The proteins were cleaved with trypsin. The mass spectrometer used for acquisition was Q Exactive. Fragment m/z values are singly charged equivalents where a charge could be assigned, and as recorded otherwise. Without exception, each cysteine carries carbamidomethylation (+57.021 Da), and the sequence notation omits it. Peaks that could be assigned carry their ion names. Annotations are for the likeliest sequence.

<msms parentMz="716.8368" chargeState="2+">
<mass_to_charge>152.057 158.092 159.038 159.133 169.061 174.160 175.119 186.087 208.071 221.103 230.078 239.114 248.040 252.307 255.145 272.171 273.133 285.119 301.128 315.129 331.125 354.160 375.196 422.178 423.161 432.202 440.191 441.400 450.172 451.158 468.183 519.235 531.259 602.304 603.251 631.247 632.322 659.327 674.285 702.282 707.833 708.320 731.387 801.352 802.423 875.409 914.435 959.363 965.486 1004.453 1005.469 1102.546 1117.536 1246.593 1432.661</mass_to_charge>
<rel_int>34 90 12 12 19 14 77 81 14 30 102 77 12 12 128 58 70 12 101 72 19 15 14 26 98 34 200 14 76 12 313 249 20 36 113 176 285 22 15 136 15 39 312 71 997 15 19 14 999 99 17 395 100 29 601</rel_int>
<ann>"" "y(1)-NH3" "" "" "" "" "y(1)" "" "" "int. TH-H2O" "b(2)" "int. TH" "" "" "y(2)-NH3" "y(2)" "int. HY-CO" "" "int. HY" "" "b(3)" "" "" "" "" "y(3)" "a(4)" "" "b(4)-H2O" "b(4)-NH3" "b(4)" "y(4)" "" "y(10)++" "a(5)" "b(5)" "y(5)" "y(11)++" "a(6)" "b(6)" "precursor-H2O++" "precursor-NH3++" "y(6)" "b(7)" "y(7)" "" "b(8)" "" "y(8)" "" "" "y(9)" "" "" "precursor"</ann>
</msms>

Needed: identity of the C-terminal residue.
Arginine (R)

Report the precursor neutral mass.
1431.659 Da, from (m/z − 1.00728) × 2.

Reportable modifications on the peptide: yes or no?
No.

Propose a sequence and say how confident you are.
DNTHYAVISCPR [confident]